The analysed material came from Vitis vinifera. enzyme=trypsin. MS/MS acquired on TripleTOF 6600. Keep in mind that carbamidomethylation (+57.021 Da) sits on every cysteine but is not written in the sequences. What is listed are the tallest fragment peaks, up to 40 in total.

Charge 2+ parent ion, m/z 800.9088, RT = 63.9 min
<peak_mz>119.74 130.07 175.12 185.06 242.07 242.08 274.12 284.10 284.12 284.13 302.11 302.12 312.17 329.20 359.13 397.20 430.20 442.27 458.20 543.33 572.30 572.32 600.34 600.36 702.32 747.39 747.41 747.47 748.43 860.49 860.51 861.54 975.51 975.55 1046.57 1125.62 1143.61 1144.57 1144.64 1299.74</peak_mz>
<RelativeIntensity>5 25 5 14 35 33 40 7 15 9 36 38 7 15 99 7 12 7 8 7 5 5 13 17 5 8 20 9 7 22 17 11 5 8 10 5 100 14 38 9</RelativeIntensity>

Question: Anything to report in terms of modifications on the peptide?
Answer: The answer is no.

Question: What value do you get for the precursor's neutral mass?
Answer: Subtract 1.00728 from the m/z and multiply the result by 2: 1599.803 Da.

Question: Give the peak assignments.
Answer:
175.12 → y1 +R
329.20 → y3 +PG
442.27 → y4 +L
543.33 → y5 +T
600.34 → y6 +G
747.41 → y7 +F
860.49 → y8 +L
975.51 → y9 +D
1046.57 → y10 +A
1143.61 → y11 +P
572.32 → y11^2
1299.74 → y13 +GV
302.12 → b2 +DW
359.13 → b3 +G
458.20 → b4 +V
312.17 → y3-NH3
1125.62 → y11-H2O
284.10 → b2-H2O
274.12 → a2
397.20 → internal-PADL
748.43 → y7 13C

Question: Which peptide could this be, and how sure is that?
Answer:
* DWGVPADLFGTLPGR, very strong, 99%

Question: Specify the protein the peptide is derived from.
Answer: Peroxiredoxin Q, chloroplastic (PRXQ, A0A438J8U7), residues 237 to 251 (other genes whose proteins hold it: 1).

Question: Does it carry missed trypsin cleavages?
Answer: It has none.

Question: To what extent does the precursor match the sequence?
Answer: Theoretical m/z 800.9095; mass error -0.9 ppm.